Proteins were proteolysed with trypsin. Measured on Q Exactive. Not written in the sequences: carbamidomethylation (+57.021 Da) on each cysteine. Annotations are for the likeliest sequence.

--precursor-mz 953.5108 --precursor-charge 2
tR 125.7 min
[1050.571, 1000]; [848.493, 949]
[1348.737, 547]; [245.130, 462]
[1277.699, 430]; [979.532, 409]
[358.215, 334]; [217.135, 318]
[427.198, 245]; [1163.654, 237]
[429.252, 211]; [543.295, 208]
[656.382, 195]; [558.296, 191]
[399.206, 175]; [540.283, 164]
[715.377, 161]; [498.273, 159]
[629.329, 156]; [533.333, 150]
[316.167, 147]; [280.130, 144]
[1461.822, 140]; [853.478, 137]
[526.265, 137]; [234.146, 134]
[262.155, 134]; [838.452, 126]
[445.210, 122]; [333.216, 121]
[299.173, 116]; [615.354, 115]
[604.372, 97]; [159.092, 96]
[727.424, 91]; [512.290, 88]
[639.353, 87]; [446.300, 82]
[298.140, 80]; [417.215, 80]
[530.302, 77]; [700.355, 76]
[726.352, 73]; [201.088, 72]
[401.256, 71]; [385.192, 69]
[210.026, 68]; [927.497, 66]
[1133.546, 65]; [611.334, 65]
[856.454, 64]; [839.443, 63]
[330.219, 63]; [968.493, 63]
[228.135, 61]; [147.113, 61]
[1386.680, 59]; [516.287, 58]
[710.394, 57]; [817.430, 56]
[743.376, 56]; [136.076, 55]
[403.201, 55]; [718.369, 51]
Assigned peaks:
147.113	y1
234.146	y2
333.216	y3
446.300	y4
533.333	y5
604.372	y6
848.493	y8
979.532	y9
1050.571	y10
1163.654	y11
1277.699	y12
639.353	y12++
1348.737	y13
1461.822	y14
853.478	y16++
201.088	b2
298.140	b3
445.210	b4
558.296	b5
629.329	b6
743.376	b7
856.454	b8
927.497	b9
280.130	b3-H2O
427.198	b4-H2O
540.283	b5-H2O
726.352	b7-NH3
838.452	b8-H2O
417.215	a4
530.302	a5
715.377	a7
217.135	int PF-CO
228.135	int NI
245.130	int PF
299.173	int LAN
316.167	int APF
358.215	int PFL
403.201	int PFAS
429.252	int APFL
516.287	int PFASI
543.295	int PFLAN
615.354	int PFASIV
656.382	int PFLANI
Proposed peptide: EAPFLANIAMPFASIVSK [99%]
Molecular formula: C89H140N20O24S | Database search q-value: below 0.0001 | Order taken from the database: E1-A2, P11-F12